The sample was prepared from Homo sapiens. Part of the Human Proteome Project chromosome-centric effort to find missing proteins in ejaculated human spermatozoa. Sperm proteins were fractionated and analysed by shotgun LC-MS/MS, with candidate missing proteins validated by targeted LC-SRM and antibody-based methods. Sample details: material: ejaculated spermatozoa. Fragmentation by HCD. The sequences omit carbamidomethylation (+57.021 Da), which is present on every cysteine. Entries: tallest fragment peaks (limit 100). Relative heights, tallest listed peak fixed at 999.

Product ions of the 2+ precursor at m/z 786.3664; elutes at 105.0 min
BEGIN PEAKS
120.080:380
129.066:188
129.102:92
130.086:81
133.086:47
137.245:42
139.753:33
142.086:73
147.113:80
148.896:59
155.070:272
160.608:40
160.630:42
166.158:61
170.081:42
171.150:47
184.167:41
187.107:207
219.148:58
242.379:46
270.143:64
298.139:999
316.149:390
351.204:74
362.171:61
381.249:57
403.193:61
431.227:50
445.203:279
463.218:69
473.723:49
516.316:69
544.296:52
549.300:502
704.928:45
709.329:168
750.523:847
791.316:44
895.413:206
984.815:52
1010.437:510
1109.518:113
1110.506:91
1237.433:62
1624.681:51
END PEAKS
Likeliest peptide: SVQ[Deamidated]FVDWCPTGFK (firm, 99%)
Modified residues: deamidation on Q3
Calculated monoisotopic mass: 1570.7126 Da
Precursor mass error: +3.6 ppm
Explained intensity: 61%
From protein: Tubulin alpha chain-like 3 (TUBAL3, A6NHL2)
Position in protein: 347-359
Species: Homo sapiens
Precursor neutral mass: 1570.718 Da
Peak identities:
F immonium 120.080
y1-H2O+ 129.102
y1-NH3+ 130.086
y1+ 147.113
b2+ 187.107
b3-H2O+ 298.139
b3+ 316.149
y3+ 351.204
internal-FVD 362.171
b4-H2O+ 445.203
b4+ 463.218
y5+ 549.300
y6+ 709.329
y7+ 895.413
y8+ 1010.437
y9+ 1109.518